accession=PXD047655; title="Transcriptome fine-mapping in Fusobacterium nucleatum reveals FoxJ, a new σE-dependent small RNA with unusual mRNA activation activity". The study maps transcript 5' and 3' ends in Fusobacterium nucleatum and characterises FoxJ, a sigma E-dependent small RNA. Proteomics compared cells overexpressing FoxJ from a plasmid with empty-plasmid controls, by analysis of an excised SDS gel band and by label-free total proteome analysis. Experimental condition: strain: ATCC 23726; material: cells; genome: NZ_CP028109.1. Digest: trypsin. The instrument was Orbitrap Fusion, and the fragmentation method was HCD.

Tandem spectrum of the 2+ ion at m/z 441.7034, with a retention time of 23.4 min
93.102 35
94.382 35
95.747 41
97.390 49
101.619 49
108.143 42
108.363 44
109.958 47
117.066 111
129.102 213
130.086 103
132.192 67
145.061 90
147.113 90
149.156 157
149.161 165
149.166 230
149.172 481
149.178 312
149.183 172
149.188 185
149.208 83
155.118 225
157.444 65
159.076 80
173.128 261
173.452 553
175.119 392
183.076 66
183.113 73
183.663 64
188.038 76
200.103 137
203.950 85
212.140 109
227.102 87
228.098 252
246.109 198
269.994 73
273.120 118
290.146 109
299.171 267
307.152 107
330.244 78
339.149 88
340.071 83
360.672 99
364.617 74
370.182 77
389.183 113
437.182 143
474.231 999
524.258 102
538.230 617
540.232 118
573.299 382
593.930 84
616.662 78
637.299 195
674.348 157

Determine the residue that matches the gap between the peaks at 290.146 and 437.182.
The gap equals 147.036 and corresponds to methionine (M) with oxidation, which has a residue mass of 147.035.

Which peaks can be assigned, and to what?
175.119  y1 +R
290.146  y2 +D
437.182  y3 +M[Oxidation]
538.230  y4 +T
637.299  y5 +V
145.061  b2 +SG
246.109  b3 +T
273.120  y2-NH3
474.231  y4-CH4SO
573.299  y5-CH4SO
674.348  y6-CH4SO
360.672  y6-H2O++
389.183  y7-H2O++
228.098  b3-H2O
117.066  a2

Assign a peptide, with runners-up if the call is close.
SGTVTM[Oxidation]DR
ID confidence: confident